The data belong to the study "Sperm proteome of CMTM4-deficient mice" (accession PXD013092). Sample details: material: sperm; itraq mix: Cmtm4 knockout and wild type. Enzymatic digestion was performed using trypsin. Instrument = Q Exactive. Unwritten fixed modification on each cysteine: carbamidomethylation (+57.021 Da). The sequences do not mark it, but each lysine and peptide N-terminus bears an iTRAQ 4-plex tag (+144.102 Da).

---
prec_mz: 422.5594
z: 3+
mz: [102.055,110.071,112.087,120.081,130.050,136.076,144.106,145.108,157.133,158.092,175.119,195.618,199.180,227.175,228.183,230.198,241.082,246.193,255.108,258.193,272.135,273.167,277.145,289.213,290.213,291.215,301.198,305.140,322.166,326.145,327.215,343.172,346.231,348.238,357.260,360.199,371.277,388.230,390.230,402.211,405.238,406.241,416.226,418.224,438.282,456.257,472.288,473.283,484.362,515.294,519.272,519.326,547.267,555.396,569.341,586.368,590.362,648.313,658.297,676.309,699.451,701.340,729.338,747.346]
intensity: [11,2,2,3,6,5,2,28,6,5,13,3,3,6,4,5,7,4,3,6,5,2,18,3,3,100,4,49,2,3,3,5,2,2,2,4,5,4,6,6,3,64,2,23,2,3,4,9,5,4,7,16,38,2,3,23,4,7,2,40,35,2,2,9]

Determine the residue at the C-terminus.
K, lysine.

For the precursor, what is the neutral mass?
Result 1264.656 Da; calc: (m/z − 1.00728) × 3.

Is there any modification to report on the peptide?
No modifications to list.

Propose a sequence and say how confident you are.
CIEEAIDK
Certainty: 99%
Could also be: n/a

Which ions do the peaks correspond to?
- imm E, 102.06
- cleaved tag, 145.11
- a1, 277.15
- y1, 291.22
- b1, 305.14
- y2-H2O, 388.23
- a2, 390.23
- y2, 406.24
- b2, 418.22
- a3, 519.27
- y3, 519.33
- b3, 547.27
- y4, 590.36
- a4, 648.31
- b4-H2O, 658.30
- b4, 676.31
- b5-H2O, 729.34
- b5, 747.35

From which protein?
Glutamine synthetase (Glul, P15105), residues 269 to 276 (not unique: other genes encoding it, 1).